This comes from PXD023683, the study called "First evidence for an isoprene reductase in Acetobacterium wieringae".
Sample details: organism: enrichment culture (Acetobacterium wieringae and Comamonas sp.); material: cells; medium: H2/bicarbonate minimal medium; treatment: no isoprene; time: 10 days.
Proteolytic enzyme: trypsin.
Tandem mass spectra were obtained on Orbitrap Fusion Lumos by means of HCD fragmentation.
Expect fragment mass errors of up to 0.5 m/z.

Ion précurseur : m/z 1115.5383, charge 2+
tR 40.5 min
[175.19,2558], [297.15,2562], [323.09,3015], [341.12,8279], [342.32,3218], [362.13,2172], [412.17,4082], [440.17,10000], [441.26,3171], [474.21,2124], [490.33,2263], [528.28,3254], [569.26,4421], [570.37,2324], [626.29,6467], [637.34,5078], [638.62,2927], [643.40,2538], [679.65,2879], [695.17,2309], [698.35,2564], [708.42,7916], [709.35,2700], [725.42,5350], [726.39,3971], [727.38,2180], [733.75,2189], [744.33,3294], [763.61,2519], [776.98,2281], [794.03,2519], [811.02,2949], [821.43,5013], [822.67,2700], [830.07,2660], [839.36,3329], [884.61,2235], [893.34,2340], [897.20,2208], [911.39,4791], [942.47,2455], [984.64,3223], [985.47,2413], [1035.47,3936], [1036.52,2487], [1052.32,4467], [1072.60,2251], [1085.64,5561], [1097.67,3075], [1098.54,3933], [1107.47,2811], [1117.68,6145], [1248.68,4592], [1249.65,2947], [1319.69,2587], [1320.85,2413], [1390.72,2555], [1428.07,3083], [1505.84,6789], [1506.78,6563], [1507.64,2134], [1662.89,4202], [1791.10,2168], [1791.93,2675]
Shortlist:
1. [-17.0265]-QTQVEGVDAAYTYIAFQSQK [near certain]
Modified residues: cyclisation to pyroglutamate on the N-terminus; Formula: C100H148N24O34; Cleavages seen: 15 of 19; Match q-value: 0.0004; Neutral mass: 2229.062 Da; Order taken from the database: Q1-Q3, S18-K20
Matched peaks: 362.13 y3, 490.33 y4, 637.34 y5, 708.42 y6, 821.43 y7, 984.64 y8, 1085.64 y9, 1248.68 y10, 1319.69 y11, 1390.72 y12, 1505.84 y13, 341.12 b3, 440.17 b4, 569.26 b5, 626.29 b6, 725.42 b7, 911.39 b9, 794.03 y14-18^2, 323.09 b3-18, 893.34 b9-18, 441.26 b4+i, 709.35 y6+i, 985.47 y8+i, 1249.65 y10+i, 1320.85 y11+i, 1506.78 y13+i